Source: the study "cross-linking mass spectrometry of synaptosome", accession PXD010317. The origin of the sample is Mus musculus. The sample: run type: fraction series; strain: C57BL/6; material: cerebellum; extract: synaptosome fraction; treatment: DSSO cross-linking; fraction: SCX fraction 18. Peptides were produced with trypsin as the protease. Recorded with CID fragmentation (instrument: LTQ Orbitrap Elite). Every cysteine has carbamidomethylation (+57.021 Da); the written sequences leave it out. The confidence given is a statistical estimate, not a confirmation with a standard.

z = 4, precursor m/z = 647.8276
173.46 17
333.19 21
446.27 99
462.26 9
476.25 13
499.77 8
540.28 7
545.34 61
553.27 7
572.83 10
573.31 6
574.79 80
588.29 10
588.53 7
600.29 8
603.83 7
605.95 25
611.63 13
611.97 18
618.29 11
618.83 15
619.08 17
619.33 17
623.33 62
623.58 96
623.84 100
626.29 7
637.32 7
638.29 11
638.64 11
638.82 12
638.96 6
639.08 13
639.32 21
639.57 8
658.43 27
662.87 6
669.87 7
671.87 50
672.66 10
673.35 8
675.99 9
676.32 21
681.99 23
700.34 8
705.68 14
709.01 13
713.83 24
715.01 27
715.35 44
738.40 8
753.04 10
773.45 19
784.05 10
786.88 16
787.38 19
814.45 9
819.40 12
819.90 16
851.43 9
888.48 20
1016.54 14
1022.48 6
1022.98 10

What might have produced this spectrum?
IRTSTPTGHGAS(+79.97)PTKQDDLVISAR (98%)

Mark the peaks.
333.19 (y3 +SAR); 446.27 (y4 +I); 545.34 (y5 +V); 658.43 (y6 +L); 773.45 (y7 +D); 888.48 (y8 +D); 1016.54 (y9 +Q); 572.83 (y10 2+ +K); 671.87 (y12 2+ +PT); 819.40 (y15 2+ +GAS(+79.97)); 814.45 (b8); 476.25 (b9 2+ +H); 540.28 (b11 2+ +GA); 786.88 (b15 2+); 605.95 (b17 3+ +QD); 1022.48 (b19 2+ +DL); 681.99 (b19 3+); 715.01 (b20 3+ +V); 499.77 (y9-H2O 2+); 662.87 (y12-H2O 2+); 574.79 (b12-H3PO4 2+); 713.83 (b14-H2O 2+); 715.35 (b20 3+ isotope); 787.38 (b15 2+ isotope); 819.90 (y15 2+ isotope); 1022.98 (b19 2+ isotope)

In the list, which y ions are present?
y3, y4, y5, y6, y7, y8, y9, y10, y12 and y15.